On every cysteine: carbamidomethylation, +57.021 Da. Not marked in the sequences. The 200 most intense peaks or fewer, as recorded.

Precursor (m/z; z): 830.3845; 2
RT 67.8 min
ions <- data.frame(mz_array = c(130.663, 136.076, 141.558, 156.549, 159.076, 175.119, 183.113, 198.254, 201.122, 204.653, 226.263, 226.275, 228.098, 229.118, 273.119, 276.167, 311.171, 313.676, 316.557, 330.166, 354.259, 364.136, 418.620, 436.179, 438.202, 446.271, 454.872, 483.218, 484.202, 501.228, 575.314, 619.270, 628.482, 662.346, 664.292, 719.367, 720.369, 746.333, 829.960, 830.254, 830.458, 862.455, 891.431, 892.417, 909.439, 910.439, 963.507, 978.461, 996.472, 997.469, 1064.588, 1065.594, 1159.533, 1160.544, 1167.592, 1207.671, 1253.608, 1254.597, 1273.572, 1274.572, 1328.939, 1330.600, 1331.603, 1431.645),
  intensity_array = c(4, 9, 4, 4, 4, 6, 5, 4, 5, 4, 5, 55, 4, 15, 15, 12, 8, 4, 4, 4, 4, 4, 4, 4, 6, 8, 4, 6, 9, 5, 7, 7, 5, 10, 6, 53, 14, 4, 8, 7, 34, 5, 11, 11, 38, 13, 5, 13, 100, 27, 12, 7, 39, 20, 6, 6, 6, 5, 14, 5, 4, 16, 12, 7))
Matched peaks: [(175.119, "y1"), (276.167, "y2"), (446.271, "y4"), (575.314, "y5"), (662.346, "y6"), (719.367, "y7"), (909.439, "y8"), (996.472, "y9"), (1159.533, "y10"), (1273.572, "y11"), (1330.600, "y12"), (1431.645, "y13"), (229.118, "b2"), (330.166, "b3"), (501.228, "b5"), (664.292, "b6"), (891.431, "y8-H2O"), (892.417, "y8-NH3"), (978.461, "y9-H2O"), (483.218, "b5-H2O"), (484.202, "b5-NH3"), (201.122, "a2"), (159.076, "int TG"), (273.119, "int TGN"), (436.179, "int TGNY"), (136.076, "Imm-Y"), (720.369, "y7 isotope"), (910.439, "y8 isotope"), (997.469, "y9 isotope"), (1160.544, "y10 isotope"), (1274.572, "y11 isotope"), (1331.603, "y12 isotope")]
Match: LDTGNYSW[Trp->Kynurenin]GSEAVTR (90%)
Modified residues: oxidation to kynurenine on W8 | Molecular formula: C70H106N20O27 | Calculated monoisotopic mass: 1658.7536 Da | Error: +0.5 ppm | Explained intensity: 68% | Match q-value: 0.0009

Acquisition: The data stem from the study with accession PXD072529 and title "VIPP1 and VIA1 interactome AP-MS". The study covers Synechocystis sp. PCC 6803 and Chlamydomonas reinhardtii. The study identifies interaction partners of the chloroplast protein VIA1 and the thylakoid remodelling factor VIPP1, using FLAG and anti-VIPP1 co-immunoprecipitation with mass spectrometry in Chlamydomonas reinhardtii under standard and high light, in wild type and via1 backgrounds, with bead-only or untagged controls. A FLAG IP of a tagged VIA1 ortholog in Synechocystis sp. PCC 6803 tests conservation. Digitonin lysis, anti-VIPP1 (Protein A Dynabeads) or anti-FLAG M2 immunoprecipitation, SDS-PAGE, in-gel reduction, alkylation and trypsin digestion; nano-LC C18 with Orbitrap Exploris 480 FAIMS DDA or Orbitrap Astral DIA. Sample conditions: extract: co-immunoprecipitation eluate, in-gel trypsin digest. Proteolysis was carried out with trypsin. Note that fragmentation was by HCD.